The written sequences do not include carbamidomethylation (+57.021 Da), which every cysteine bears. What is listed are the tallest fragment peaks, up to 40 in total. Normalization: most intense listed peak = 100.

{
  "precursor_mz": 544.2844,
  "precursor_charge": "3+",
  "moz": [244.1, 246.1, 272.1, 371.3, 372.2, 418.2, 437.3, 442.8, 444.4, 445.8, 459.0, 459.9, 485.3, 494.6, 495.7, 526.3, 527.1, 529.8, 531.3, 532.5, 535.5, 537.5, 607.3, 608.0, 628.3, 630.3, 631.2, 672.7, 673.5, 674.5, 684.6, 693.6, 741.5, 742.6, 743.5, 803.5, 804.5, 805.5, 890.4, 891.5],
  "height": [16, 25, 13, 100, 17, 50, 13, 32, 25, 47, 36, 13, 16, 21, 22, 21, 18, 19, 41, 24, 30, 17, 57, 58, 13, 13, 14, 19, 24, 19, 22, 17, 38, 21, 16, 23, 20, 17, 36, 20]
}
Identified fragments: y2 (246.1), y4 (418.2), y5 (531.3), y7 (741.5), y7(2+) (371.3), b5 (631.2), b8 (890.4), b8(2+) (445.8), b9(2+) (494.6), b11(2+) (607.3), b13(2+) (693.6), b9-H2O(2+) (485.3), y7 isotope (742.6), b8 isotope (891.5)
Peptide call: KHMAYTGTPILGDAR - highly likely
Mods: none | Chemical formula: C71H115N21O21S | Matched intensity: 47% | Bonds covered: 6 of 14 | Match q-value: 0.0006 | Measured neutral mass: 1629.831 Da | Residues the ladder does not order: K1-Y5, T6-T8, G12-D13, A14-R15

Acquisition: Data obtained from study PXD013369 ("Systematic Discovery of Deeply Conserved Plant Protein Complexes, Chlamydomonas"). Taxonomy: Chlamydomonas reinhardtii. Conditions of this sample: run type: fraction series; strain: UTEX 2337 (cell wall-less); material: whole cells; extract: nuclear extract (CelLytic PN kit); method: size exclusion fractionation (BioSep-SEC-s4000), Orbitrap Fusion; fraction: 27. The protease here was trypsin. Fragment masses are of low resolution, good to about 0.5 m/z.